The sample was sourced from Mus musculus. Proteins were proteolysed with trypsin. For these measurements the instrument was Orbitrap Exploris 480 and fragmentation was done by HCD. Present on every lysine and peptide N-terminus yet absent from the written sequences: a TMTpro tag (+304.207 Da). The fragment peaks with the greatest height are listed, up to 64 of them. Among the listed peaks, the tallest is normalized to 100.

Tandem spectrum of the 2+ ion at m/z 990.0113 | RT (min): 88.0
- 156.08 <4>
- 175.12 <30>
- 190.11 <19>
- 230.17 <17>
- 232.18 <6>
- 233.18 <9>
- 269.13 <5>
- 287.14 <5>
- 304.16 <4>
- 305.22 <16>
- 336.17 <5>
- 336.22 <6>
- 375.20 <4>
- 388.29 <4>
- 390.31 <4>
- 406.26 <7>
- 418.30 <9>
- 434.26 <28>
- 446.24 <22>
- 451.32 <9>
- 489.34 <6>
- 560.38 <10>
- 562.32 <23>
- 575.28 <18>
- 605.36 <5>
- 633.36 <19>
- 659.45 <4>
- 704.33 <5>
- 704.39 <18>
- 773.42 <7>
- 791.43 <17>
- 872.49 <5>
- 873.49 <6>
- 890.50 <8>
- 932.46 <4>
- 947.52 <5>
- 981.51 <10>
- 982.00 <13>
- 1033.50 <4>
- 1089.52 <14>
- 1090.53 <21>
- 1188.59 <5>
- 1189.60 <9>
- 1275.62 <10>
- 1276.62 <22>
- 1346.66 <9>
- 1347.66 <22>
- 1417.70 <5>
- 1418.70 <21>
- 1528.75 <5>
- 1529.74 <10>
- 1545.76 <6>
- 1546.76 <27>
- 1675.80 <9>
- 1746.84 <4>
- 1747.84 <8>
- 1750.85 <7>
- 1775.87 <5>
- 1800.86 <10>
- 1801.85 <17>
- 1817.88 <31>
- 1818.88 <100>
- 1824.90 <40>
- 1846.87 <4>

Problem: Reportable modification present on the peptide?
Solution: Nope.

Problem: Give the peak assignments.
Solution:
175.12: y1
287.14: y2-NH3
304.16: y2
305.22: tag ion
375.20: y3
406.26: a1
434.26: b1
446.24: y4
562.32: b2
575.28: y5
605.36: a3
633.36: b3
704.33: y6
704.39: b4
773.42: b5-H2O
791.43: b5
872.49: b6-H2O
873.49: b6-H2O+i
890.50: b6
947.52: b7
1089.52: y10
1188.59: y11
1275.62: y12
1346.66: y13
1417.70: y14
1528.75: y15-NH3
1545.76: y15

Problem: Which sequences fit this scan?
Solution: EQAASVGTQVEEAAER [99%]